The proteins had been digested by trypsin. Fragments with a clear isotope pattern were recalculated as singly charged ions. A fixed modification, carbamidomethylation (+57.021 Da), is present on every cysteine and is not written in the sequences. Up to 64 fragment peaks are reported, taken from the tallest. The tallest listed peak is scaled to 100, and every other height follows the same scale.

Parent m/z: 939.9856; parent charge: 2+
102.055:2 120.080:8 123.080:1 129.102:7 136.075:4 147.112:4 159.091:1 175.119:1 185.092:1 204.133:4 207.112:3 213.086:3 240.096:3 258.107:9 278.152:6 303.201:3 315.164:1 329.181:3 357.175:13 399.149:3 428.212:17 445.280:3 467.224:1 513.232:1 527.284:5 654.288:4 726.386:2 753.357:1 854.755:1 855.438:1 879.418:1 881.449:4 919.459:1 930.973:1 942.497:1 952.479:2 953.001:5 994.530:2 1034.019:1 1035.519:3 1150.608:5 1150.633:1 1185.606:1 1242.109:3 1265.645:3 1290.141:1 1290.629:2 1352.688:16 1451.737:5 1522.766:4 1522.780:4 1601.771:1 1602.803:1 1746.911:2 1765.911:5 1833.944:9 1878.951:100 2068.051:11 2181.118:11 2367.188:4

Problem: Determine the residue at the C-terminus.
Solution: Lysine [K].

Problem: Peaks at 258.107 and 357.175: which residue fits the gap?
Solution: The difference is 99.068, which corresponds to valine (V), residue mass 99.068.

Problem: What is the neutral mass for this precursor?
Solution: 1877.957 Da [(m/z − 1.00728) × 2].

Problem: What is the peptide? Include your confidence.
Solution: [Acetyl]-ASGVAVSDGVIKVFNDMK - 99%

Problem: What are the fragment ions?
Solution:
Imm-F: 120.080
y1-H2O: 129.102
y1: 147.112
b3-H2O: 240.096
b3: 258.107
y2: 278.152
int. SGVA: 315.164
a4: 329.181
b4: 357.175
b5: 428.212
b6: 527.284
y5: 654.288
y13^2+: 726.386
y6: 753.357
y7: 881.449
parent-H2O^2+: 930.973
y8: 994.530
y10: 1150.633
y11: 1265.645
y12: 1352.688
y13: 1451.737
y14: 1522.780
y17: 1765.911
parent: 1878.951

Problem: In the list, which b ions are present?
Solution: b3, b4, b5 and b6.

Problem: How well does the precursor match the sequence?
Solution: Against the calculated m/z of 939.9851, the error is +0.5 ppm.

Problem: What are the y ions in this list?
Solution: y1, y2, y5, y6, y7, y8, y10, y11, y12, y13, y14 and y17.

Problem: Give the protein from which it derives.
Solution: Cofilin-1 (CFL1, P23528, Homo sapiens), residues 2 to 19 (not unique: other genes encoding it, 1).